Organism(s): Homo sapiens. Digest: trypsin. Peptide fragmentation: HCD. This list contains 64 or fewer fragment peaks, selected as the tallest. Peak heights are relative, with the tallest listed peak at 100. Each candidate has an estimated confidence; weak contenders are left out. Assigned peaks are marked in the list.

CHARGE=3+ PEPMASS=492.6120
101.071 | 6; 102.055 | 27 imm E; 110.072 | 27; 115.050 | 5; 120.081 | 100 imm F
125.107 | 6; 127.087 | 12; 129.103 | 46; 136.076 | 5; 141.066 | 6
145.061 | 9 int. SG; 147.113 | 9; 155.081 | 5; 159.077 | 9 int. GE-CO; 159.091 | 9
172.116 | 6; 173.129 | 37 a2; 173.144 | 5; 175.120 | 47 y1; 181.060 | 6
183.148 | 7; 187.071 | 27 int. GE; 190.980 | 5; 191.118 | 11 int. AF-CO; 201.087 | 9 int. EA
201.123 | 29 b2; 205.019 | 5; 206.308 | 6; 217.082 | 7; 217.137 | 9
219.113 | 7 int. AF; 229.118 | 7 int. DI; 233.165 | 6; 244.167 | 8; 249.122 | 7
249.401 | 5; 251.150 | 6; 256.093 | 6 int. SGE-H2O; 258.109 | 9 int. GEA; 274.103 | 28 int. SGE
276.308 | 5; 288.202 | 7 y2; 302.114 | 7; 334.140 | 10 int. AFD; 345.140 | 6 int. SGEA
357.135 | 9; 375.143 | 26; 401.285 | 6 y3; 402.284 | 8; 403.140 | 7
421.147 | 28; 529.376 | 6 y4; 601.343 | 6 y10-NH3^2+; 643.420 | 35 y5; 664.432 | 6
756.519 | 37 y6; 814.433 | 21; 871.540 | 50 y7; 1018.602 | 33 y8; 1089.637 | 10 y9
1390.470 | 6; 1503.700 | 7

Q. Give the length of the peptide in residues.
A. It contains 13 residues.

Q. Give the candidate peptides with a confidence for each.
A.
1. LSGEAFDINKLIR (0.99)

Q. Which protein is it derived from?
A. Gem-associated protein 5 (GEMIN5, Q8TEQ6), residues 515 to 527.